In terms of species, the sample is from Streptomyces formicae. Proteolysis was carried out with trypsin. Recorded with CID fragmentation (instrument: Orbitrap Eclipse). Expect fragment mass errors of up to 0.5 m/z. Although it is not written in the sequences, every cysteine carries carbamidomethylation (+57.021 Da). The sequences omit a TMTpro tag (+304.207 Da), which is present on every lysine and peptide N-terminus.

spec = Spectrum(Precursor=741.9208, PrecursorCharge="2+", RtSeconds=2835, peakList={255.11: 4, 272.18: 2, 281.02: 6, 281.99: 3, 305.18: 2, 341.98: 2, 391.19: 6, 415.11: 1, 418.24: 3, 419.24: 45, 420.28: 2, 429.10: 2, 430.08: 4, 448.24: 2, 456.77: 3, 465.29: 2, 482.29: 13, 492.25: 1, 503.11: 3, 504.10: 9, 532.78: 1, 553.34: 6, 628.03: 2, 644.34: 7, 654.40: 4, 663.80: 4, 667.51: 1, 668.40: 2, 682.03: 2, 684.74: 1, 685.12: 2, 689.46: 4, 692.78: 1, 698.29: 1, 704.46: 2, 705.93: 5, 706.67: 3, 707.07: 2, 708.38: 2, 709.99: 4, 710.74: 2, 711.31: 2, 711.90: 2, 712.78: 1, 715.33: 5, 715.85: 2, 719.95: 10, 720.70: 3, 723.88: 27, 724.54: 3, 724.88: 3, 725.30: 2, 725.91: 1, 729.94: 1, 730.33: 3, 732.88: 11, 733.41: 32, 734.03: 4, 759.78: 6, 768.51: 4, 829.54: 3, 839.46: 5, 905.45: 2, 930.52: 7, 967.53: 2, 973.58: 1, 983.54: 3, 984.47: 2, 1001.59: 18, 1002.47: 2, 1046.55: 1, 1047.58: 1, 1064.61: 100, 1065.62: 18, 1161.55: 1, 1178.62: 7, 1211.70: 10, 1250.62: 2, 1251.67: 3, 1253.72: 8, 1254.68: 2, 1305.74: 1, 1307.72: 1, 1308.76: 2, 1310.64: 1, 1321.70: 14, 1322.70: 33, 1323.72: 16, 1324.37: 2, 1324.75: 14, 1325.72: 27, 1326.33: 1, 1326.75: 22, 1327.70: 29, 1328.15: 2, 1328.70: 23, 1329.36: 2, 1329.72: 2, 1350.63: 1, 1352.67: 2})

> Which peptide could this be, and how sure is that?
NPQANTAPLPR 99%

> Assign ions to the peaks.
y2-17 255.11; y2 272.18; a1 391.19; b1 419.24; y4 482.29; y5 553.34; b3 644.34; y6 654.40; b4 715.33; precursor-18^2+ 733.41; y7 768.51; b5 829.54; y8 839.46; b6 930.52; b7-18 983.54; b7 1001.59; b7 13C 1002.47; y10 1064.61; y10 13C 1065.62; b9 1211.70

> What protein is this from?
Uncharacterized protein (KY5_0425, A0A291Q1P0), residues 6 to 16.

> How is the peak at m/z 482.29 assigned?
The annotation at m/z 482.29 is y4, which stands for the last 4 residues (PLPR), charge 1+.